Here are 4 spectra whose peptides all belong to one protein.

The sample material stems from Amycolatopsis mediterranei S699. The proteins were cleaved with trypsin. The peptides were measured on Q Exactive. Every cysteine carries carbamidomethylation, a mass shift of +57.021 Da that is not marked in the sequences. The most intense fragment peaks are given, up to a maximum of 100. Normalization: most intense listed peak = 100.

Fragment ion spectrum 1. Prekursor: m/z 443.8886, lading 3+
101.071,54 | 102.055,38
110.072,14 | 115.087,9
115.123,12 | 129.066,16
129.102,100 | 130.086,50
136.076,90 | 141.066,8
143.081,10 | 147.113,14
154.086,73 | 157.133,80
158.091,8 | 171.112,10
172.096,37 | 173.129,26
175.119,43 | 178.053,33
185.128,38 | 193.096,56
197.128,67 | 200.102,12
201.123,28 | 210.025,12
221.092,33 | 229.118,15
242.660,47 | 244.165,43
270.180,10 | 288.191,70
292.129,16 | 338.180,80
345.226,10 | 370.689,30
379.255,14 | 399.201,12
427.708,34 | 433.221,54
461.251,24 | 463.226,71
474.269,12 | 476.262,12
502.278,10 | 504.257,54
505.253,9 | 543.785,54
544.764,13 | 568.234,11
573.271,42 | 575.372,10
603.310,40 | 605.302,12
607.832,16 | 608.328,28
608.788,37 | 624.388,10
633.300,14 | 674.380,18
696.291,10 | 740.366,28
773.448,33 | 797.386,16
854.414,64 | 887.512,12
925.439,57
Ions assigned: y1 +R = 175.119, y3 +AV = 345.226, y4 +E = 474.269, y5 +E = 603.310, y6 +H = 740.366, y6^2 = 370.689, y7 +G = 797.386, y7^2 = 399.201, y8 +G = 854.414, y8^2 = 427.708, y9 +A = 925.439, y9^2 = 463.226, y10^2 +Y = 544.764, y11^2 +G = 573.271, y12^2 +A = 608.788, b2 +LA = 185.128, y1-17 = 158.091, a2 = 157.133, internal-AGY = 292.129, Imm-E = 102.055, Imm-H = 110.072, Imm-Y = 136.076
Plausible peptides:
1. LAGYAGGHEEAVR (99%)

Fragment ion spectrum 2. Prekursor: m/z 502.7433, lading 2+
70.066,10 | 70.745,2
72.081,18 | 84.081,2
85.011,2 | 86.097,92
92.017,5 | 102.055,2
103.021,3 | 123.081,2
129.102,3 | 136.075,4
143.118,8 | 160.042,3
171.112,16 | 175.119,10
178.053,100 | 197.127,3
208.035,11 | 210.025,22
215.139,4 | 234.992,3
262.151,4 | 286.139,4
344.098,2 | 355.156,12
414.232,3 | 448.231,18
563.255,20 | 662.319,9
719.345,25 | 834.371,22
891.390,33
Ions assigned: y1 +R = 175.119, y2 +S = 262.151, y3 +W = 448.231, y4 +D = 563.255, y5 +V = 662.319, y6 +G = 719.345, y7 +D = 834.371, y8 +G = 891.390, b2 +LG = 171.112, b3 +D = 286.139, a2 = 143.118, Imm-V = 72.081, Imm-L/I = 86.097
Plausible peptides:
1. LGDGVDWSR (99%)

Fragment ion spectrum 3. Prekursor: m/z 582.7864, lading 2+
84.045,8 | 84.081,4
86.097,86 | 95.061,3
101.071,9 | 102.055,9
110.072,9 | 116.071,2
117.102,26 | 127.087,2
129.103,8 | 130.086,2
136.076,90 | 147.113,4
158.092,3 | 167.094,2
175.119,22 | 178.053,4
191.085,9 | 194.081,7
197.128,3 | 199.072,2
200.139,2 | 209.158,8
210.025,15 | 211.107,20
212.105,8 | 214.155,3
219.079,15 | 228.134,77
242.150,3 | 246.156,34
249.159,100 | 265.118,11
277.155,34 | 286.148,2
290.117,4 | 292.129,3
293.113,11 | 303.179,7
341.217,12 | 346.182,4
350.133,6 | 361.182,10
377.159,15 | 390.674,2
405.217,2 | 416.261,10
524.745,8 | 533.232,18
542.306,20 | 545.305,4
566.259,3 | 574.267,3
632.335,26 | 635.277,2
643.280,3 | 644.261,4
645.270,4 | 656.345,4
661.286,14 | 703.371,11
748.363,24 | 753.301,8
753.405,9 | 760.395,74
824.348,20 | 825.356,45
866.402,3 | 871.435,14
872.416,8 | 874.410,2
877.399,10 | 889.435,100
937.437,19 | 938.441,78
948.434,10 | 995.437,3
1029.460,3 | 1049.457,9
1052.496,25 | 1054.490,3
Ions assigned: y1 +R = 175.119, y2 +A = 246.156, y3 +D = 361.182, y5 +GD = 533.232, y6 +Q = 661.286, y7 +Y = 824.348, y8 +L = 937.437, b2 +VQ = 228.134, b3 +L = 341.217, b5 +YQ = 632.335, y1-17 = 158.092, y6-18 = 643.280, y6-17 = 644.261, b2-17 = 211.107, a2 = 200.139, precursor-17^2 = 574.267, Imm-Q-17 = 84.045, Imm-L/I = 86.097, Imm-Q = 101.071, Imm-Y = 136.076
Plausible peptides:
1. VQLYQGDDAR (99%)
Further peaks fit a co-eluting peptide: IYEGASEIQR [z=2] - b2 = 277.155, y2 = 303.179, y3 = 416.261, y4 = 545.305, y6 = 703.371, y7 = 760.395, y8 = 889.435, y9 = 1052.496

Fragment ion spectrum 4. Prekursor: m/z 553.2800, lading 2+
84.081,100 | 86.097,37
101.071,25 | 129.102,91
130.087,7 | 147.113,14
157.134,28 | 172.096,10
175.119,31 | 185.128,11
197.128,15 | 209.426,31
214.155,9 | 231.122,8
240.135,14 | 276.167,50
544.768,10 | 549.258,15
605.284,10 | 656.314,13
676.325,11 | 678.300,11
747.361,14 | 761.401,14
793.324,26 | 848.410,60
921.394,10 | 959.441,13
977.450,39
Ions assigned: y1 +R = 175.119, y5 = 605.284, y6 +A = 676.325, y7 +A = 747.361, y8 +T = 848.410, y9 +E = 977.450, y9-18 = 959.441, b2-18 = 240.135, precursor-17^2 = 544.768, Imm-K-17 = 84.081, Imm-L/I = 86.097
Plausible peptides:
1. KETAASDIDR (99%)

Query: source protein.
Valine--tRNA ligase (valS, A0A9R0UC02).

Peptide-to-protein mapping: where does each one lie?
LGDGVDWSR (142-150), VQLYQGDDAR (657-666), LAGYAGGHEEAVR (756-768), KETAASDIDR (853-862).

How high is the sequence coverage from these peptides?
The peptides include 42 of the 873 residues of the protein (5%).